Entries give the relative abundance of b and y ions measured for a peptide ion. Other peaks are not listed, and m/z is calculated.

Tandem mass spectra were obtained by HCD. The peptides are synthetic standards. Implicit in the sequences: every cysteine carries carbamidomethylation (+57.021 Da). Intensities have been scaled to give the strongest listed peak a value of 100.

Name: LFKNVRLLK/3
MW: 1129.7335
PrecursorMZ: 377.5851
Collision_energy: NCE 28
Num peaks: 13
147.11 91 y1
260.20 31 y2
261.16 7 b2
371.75 20 y6++
379.74 7 b6++
435.80 59 y7++
509.33 72 y8++
529.38 9 y4
628.45 10 y5
742.49 100 y6
758.47 7 b6
870.59 6 y7
871.55 18 b7

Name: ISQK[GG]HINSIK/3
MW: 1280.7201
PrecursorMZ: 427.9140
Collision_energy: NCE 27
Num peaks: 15
147.11 16 y1
201.12 5 b2
260.20 3 y2
347.23 3 y3
356.21 2 y6++
461.27 10 y4
477.28 6 y7++
511.77 2 b8++
541.31 5 y8++
574.36 6 y5
584.83 100 y9++
708.38 4 b5
711.41 9 y6
953.55 5 y7
1022.54 3 b8

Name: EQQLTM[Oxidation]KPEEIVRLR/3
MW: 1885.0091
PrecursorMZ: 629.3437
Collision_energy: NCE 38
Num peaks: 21
175.12 28 y1
258.11 20 b2
288.20 8 y2
328.73 10 y5++
386.17 8 b3
393.25 14 y6++
444.30 3 y3
457.77 4 y7++
506.30 100 y8++
543.37 4 y4
570.35 43 y9++
643.87 11 y10++
656.46 7 y5
694.39 28 y11++
750.93 16 y12++
785.50 8 y6
814.96 11 y13++
875.43 2 b7
914.54 3 y7
1011.59 35 y8
1139.69 3 y9

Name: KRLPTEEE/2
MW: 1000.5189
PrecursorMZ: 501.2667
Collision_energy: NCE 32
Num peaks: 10
148.06 86 y1
285.20 17 b2
363.22 27 b6++
398.29 12 b3
427.74 51 b7++
596.39 10 b5
604.25 14 y5
717.33 12 y6
725.43 100 b6
854.47 64 b7

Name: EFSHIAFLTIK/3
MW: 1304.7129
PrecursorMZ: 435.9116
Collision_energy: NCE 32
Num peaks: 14
147.11 100 y1
181.13 3 y3++
237.67 4 y4++
260.20 58 y2
361.24 90 y3
471.79 12 y8++
474.33 59 y4
501.21 4 b4
515.31 19 y9++
588.84 3 y10++
621.40 42 y5
692.43 33 y6
805.52 22 y7
832.40 1 b7

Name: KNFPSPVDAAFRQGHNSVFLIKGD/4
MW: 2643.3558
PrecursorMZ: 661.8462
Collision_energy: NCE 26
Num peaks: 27
134.04 14 y1
191.07 7 y2
319.16 21 y3
390.21 14 b3
545.33 7 y5
551.61 14 b15+++
574.30 14 b5
587.31 14 y16+++
589.63 29 b16+++
618.64 43 b17+++
651.66 43 b18+++
657.84 100 y12++
691.03 14 y19+++
692.40 50 y6
700.69 14 b19+++
738.38 7 b20+++
752.39 43 y21+++
776.07 7 b21+++
801.41 21 y22+++
809.43 7 y14++
826.92 7 b15++
839.43 7 y23+++
844.95 14 y15++
880.47 7 y16++
937.98 14 y17++
956.48 7 b9
1128.08 7 y21++

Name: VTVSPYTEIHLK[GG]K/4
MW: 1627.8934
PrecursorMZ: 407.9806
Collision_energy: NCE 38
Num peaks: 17
147.11 32 y1
201.12 71 b2
300.19 6 b3
320.20 42 y4++
376.74 16 y5++
387.22 32 b4
389.25 100 y2
441.26 6 y6++
484.28 10 b5
491.79 21 y7++
502.33 64 y3
573.32 4 y8++
639.39 71 y4
752.48 27 y5
881.52 10 y6
982.57 12 y7
1145.63 4 y8

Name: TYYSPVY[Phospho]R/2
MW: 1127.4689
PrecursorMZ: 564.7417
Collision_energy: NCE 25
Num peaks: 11
175.12 3 y1
265.12 55 b2
307.64 16 y4++
351.15 2 y5++
428.18 10 b3
432.69 7 y6++
514.22 3 y7++
515.21 5 b4
614.27 57 y4
701.30 65 y5
864.37 100 y6

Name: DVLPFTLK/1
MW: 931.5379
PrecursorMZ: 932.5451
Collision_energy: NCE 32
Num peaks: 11
147.11 7 y1
215.10 14 b2
260.20 5 y2
361.24 22 y3
425.24 6 b4
508.31 7 y4
605.37 100 y5
673.36 6 b6
718.45 10 y6
786.44 1 b7
817.52 4 y7

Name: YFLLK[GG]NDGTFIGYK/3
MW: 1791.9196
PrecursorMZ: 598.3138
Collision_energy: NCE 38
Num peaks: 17
147.11 36 y1
310.18 28 y2
311.14 79 b2
367.20 100 y3
424.22 15 b3
480.28 44 y4
537.31 2 b4
627.35 33 y5
628.82 11 y10++
685.36 4 y11++
728.40 15 y6
779.45 2 b5
785.42 38 y7
900.45 31 y8
1014.49 52 y9
1256.63 11 y10
1369.71 3 y11

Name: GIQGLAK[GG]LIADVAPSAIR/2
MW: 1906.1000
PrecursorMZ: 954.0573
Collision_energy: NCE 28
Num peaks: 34
171.11 3 b2
175.12 9 y1
288.20 4 y2
299.17 9 b3
356.19 13 b4
359.24 3 y3
446.27 3 y4
469.28 14 b5
540.31 19 b6
543.32 84 y5
614.36 52 y6
684.40 6 y12++
713.43 30 y7
719.92 11 y13++
776.46 4 y14++
782.45 36 b7
804.98 19 y15++
828.46 40 y8
869.00 25 y16++
895.54 39 b8
899.49 100 y9
925.55 3 y17++
1008.62 40 b9
1012.58 82 y10
1079.66 21 b10
1125.66 74 y11
1194.68 10 b11
1293.75 23 b12
1364.79 35 b13
1367.80 41 y12
1438.84 41 y13
1551.92 4 y14
1608.94 9 y15
1733.00 3 b17

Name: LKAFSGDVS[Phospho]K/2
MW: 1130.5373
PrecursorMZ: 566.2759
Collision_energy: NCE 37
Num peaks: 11
147.11 18 y1
242.19 100 b2
313.22 62 b3
314.11 11 y2
460.29 8 b4
547.32 4 b5
585.23 4 y5
672.26 7 y6
719.37 14 b7
819.33 4 y7
890.37 15 y8